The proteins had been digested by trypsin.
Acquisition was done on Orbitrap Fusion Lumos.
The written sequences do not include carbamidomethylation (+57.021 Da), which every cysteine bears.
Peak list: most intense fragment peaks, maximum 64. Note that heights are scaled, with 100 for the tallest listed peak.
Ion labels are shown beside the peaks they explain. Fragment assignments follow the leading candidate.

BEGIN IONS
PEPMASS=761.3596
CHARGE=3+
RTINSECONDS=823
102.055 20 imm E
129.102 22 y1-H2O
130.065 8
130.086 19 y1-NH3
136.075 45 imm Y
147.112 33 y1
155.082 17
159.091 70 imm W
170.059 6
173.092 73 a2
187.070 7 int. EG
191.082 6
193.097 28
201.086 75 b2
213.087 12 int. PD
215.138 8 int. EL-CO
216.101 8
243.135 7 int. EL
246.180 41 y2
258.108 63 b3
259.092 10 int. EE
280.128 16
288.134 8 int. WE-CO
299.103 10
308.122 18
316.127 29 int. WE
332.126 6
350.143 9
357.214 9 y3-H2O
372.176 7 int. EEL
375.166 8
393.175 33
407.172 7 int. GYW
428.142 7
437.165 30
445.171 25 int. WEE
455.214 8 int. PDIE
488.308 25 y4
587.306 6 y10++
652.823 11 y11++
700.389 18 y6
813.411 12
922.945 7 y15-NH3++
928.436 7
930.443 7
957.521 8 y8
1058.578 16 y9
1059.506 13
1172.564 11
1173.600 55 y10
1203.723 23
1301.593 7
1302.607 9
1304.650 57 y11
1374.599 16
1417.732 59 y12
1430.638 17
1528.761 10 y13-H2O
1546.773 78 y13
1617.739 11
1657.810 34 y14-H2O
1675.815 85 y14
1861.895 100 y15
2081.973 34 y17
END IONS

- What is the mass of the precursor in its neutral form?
  Applying (m/z − 1.00728) × 3 yields 2281.057 Da.

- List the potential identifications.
  AEGYWEELMDTTRPDIEVK
Reliability: high, 99%

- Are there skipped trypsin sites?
  Missed sites: 0.